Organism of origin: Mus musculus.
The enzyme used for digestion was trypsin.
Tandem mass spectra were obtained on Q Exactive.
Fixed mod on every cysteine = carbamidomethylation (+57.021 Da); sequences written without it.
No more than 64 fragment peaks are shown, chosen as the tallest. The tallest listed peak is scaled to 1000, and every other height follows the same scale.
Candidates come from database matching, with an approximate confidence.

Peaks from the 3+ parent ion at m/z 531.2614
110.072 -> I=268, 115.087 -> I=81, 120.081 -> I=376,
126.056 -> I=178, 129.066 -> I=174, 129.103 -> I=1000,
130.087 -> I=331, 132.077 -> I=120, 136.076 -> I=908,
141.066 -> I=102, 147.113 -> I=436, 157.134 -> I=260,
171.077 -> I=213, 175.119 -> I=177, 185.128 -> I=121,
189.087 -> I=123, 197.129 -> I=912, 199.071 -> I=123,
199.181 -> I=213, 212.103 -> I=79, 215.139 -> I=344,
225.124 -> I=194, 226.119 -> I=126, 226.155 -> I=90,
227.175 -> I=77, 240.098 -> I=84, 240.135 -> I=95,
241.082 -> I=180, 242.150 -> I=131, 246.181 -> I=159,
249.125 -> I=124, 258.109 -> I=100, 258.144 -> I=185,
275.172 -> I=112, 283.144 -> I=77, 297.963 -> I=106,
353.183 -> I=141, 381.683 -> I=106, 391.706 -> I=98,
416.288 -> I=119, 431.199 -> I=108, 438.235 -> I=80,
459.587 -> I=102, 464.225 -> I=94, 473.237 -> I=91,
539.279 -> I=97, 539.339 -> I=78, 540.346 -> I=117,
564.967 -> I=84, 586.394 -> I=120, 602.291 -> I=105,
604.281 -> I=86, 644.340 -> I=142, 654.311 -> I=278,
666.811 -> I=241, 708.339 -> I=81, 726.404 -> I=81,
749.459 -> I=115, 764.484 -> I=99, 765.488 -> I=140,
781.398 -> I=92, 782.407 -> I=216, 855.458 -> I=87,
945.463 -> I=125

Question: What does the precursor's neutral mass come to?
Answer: Evaluating 3 × (m/z − 1.00728) gives 1590.762 Da.

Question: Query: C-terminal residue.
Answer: Residue: lysine (K).

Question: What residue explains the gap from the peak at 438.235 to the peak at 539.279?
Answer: Delta = 101.044; match: threonine (T) (residue mass 101.048).

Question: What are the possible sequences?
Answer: ELQEFYKDTYQK
Estimated confidence: 98%

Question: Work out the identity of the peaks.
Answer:
mz,ion
120.081,immonium F
129.103,y1-H2O
130.087,y1-NH3
136.076,immonium Y
147.113,y1
215.139,a2
225.124,b2-H2O
258.144,y2-NH3
275.172,y2
353.183,b3-H2O
391.706,y6^2+
438.235,y3
473.237,y7^2+
539.279,y4
602.291,y9-H2O^2+
654.311,y5
666.811,y10-NH3^2+
782.407,y6
945.463,y7

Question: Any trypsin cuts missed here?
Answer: After K7; 1 in total.

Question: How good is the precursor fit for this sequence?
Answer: The calculated value is m/z 531.2595, and the resulting error is +3.6 ppm.

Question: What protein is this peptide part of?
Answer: CD9 antigen (Cd9, P40240), residues 118 to 129.